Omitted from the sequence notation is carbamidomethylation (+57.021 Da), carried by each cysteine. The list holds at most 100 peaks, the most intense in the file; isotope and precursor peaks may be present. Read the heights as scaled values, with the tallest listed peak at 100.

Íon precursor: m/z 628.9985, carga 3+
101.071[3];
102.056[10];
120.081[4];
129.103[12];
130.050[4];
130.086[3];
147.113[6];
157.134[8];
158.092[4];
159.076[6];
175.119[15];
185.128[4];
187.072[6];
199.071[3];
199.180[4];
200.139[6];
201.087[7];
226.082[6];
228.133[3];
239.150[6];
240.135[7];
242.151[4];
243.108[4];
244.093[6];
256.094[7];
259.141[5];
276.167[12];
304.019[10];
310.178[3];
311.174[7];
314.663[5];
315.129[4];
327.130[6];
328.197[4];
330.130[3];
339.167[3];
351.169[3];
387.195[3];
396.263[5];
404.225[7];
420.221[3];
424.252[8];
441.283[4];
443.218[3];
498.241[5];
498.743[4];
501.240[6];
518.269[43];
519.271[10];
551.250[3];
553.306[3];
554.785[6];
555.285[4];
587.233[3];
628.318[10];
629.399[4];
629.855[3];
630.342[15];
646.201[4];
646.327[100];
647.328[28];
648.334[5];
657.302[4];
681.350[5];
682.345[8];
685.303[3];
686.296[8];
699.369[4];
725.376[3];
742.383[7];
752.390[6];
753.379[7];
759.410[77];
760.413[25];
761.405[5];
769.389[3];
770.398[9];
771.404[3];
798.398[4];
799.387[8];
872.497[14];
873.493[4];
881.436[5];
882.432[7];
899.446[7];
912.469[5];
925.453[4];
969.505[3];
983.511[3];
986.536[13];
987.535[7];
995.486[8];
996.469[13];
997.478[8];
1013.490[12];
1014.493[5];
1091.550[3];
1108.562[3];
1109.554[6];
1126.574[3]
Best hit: QKAIEEAENLLQNQTR [0.99]
Theoretical neutral mass: 1883.9701 Da | Share of listed intensity explained: 77% | Bonds covered: 12 of 15 | Protein match: Colicin V production protein (cvpA, A0AAI8MN90) | Neutral mass: 1883.974 Da | Order not fixed by the main ion series: Q1-A3
Peak assignments: 101.071 (a1), 102.056 (imm E), 157.134 (int AI-CO), 158.092 (y1-NH3), 175.119 (y1), 185.128 (int AI), 200.139 (int KA), 201.087 (int EA), 226.082 (int EN-H2O), 228.133 (int NL), 239.150 (b2-H2O), 240.135 (b2-NH3), 242.151 (int LQ), 243.108 (int QN), 244.093 (int EN), 259.141 (y2-NH3), 276.167 (y2), 311.174 (b3-NH3), 314.663 (y5-H2O^2), 315.129 (int AEN), 328.197 (b3), 330.130 (int EEA), 387.195 (y3-NH3), 404.225 (y3), 424.252 (b4-NH3), 441.283 (b4), 443.218 (int AIEE), 498.241 (b9-H2O^2), 498.743 (b9-H2O^2+i), 501.240 (y4-NH3), 518.269 (y4), 519.271 (y4+i), 554.785 (b10-H2O^2), 555.285 (b10-H2O^2+i), 646.327 (y5), 647.328 (y5+i), 648.334 (y5+2i), 681.350 (b6-H2O), 682.345 (b6-NH3), 699.369 (b6), 742.383 (y6-NH3), 752.390 (b7-H2O), 753.379 (b7-NH3), 759.410 (y6), 760.413 (y6+i), 770.398 (b7), 771.404 (b7+i), 872.497 (y7), 873.493 (y7+i), 881.436 (b8-H2O), 899.446 (b8), 969.505 (y8-NH3), 986.536 (y8), 987.535 (y8+i), 995.486 (b9-H2O), 996.469 (b9-NH3), 997.478 (b9-NH3+i), 1013.490 (b9), 1014.493 (b9+i), 1108.562 (b10-H2O), 1109.554 (b10-NH3), 1126.574 (b10)

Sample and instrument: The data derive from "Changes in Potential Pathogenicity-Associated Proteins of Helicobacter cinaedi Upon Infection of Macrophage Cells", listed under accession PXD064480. The sample under study is from Helicobacter cinaedi CCUG 18818 = ATCC BAA-847. Experimental condition: strain: ATCC BAA-847. Protein digestion was performed with trypsin. Measured on Q Exactive HF.